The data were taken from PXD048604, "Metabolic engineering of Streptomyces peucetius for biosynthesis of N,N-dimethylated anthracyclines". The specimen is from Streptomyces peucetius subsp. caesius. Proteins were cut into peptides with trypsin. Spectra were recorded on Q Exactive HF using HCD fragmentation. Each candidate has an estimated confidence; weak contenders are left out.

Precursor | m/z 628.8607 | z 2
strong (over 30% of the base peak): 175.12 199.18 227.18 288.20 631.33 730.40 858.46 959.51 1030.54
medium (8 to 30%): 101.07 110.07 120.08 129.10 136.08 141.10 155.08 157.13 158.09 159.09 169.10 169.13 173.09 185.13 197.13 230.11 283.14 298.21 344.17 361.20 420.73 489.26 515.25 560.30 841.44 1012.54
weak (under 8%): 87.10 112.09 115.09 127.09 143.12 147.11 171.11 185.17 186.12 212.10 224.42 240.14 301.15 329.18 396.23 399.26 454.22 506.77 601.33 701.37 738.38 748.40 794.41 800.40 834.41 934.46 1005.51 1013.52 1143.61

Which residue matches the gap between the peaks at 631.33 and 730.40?
It works out to 99.07, which fits valine (V) (residue mass 99.07).

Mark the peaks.
101.07 imm. Q, 112.09 imm. R-NH3, 143.12 int(VA-CO), 155.08 int(AT-H2O), 157.13 int(LA-CO), 158.09 y1-NH3, 159.09 imm. W, 171.11 int(VA), 173.09 int(AT), 175.12 y1, 185.13 int(LA), 199.18 a2, 212.10 int(TQ-H2O), 227.18 b2, 230.11 int(TQ), 283.14 int(ATQ-H2O), 298.21 b3, 301.15 int(ATQ), 329.18 int(TQV), 344.17 y2-NH3, 361.20 y2, 399.26 b4, 489.26 y3, 506.77 y9-H2O^2+, 560.30 y4, 631.33 y5, 730.40 y6, 841.44 y7-NH3, 858.46 y7, 959.51 y8, 1012.54 y9-H2O, 1013.52 y9-NH3, 1030.54 y9

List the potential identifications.
ILATQVAAQWR, probability 0.99